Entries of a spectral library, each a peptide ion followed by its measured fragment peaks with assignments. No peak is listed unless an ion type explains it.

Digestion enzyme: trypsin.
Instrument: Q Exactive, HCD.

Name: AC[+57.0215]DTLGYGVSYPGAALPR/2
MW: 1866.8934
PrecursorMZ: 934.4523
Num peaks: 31
133.043 7 immonium C(cam)
136.076 13 immonium Y
175.119 15 y1
204.080 8 a2
215.139 8 internal TL
217.082 16 internal DT
226.118 9 internal PGA
232.075 35 b2
255.145 9 y2-NH3
272.172 33 y2
276.065 19 internal C[+57.0215]D
297.155 11 internal PGAA
347.102 22 b3
359.102 21 internal C[+57.0215]DT-H2O
377.112 16 internal C[+57.0215]DT
385.255 10 y3
410.239 9 internal PGAAL
430.139 19 b4-H2O
448.149 24 b4
456.292 8 y4
600.245 7 b6-H2O
681.403 76 y7
844.466 23 y8
931.498 70 y9
1030.568 19 y10
1087.589 100 y11
1250.653 34 y12
1307.674 89 y13
1308.677 98 y13 iso1
1420.758 16 y14
1421.761 18 y14 iso1
Est. probability: 0.99

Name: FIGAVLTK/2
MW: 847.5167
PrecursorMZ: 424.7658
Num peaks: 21
72.081 13 immonium V
74.061 2 immonium T
84.081 4 immonium K-NH3
86.097 86 immonium L/I
120.081 100 immonium F
129.102 8 y1-H2O
130.086 3 y1-NH3
147.113 10 y1
215.139 4 internal LT
228.134 21 internal GAV
230.150 4 y2-H2O
233.165 71 a2
242.150 2 internal IGA
248.160 17 y2
261.159 7 b2
341.218 6 internal IGAV
361.244 10 y3
460.313 3 y4
570.361 2 y6-H2O
588.371 36 y6
701.455 5 y7
Est. probability: 0.99

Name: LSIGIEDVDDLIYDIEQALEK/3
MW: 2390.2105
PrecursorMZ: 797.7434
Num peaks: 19
201.123 54 b2
215.139 17 internal IE-CO
229.118 23 internal DL
243.134 15 internal IE
258.144 21 y2-H2O
276.155 15 y2
279.097 20 internal YD
329.144 15 internal EQA
371.227 17 b4
389.239 18 y3
392.180 11 internal IYD
460.276 18 y4
486.218 13 internal DIEQ
588.334 37 y5
717.376 69 y6
830.459 55 y7
945.491 95 y8
1057.501 65 b10
1108.550 100 y9
Est. probability: 0.99

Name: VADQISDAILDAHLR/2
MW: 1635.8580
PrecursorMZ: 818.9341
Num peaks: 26
143.118 16 a2
171.113 34 b2
175.119 16 y1
187.071 7 internal AD
199.180 13 internal IL-CO
227.175 11 internal IL
244.092 47 internal DQ
286.139 21 b3
288.202 8 y2
315.129 28 internal ADQ
357.176 7 internal DQI
386.203 7 a4
414.198 34 b4
425.261 10 y3
428.213 10 internal ADQI
496.298 53 y4
499.286 7 a5
527.282 7 b5
611.326 21 y5
724.409 34 y6
837.493 22 y7
908.531 35 y8
1023.557 23 y9
1110.589 100 y10
1223.674 26 y11
1224.676 27 y11 iso1
Est. probability: 0.99